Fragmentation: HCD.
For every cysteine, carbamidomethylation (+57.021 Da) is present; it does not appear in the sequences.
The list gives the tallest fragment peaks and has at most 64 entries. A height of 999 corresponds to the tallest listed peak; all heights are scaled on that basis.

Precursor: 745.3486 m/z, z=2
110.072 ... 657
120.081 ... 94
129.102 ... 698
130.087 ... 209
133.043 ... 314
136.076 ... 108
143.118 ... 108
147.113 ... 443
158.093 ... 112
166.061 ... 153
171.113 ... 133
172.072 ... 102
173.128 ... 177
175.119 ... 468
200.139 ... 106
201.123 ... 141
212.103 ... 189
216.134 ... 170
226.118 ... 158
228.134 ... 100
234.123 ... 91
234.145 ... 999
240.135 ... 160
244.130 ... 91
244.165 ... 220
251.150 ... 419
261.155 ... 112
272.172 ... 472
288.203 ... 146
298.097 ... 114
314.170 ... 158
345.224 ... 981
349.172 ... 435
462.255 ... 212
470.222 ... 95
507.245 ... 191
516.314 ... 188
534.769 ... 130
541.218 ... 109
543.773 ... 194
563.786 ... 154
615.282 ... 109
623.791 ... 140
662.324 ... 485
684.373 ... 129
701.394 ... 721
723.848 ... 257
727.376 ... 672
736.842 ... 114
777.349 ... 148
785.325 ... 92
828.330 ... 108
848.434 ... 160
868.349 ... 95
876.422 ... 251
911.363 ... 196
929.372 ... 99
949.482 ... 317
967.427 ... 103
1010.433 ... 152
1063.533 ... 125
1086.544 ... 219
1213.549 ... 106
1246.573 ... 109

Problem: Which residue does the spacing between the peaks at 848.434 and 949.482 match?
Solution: The interval measures 101.048 and matches threonine (T), residue mass 101.048.

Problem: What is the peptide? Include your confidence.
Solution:
- (carb)-SLCHTDATVIDSK (99%)

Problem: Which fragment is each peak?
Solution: 110.072 immonium H, 129.102 y1-H2O, 130.087 y1-NH3, 133.043 immonium C(cam), 147.113 y1, 216.134 a2, 226.118 b2-H2O, 234.145 y2, 244.130 b2, 349.172 y3, 462.255 y4, 534.769 y10-H2O 2+, 541.218 b4, 543.773 y10 2+, 615.282 y11-NH3 2+, 623.791 y11 2+, 736.842 p-NH3 2+, 828.330 b7, 848.434 y8, 911.363 b8-H2O, 929.372 b8, 949.482 y9, 1010.433 b9-H2O, 1086.544 y10, 1246.573 y11

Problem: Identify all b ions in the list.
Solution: b2, b4, b7 and b8.

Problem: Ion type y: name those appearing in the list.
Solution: y1, y2, y3, y4, y8, y9, y10 and y11.

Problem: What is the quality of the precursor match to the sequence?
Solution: Theoretical m/z = 745.3512, thus error = -3.5 ppm.

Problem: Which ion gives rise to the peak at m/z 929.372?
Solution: m/z 929.372 is labelled b8, which refers to the first 8 residues (SLCHTDAT), charge 1+.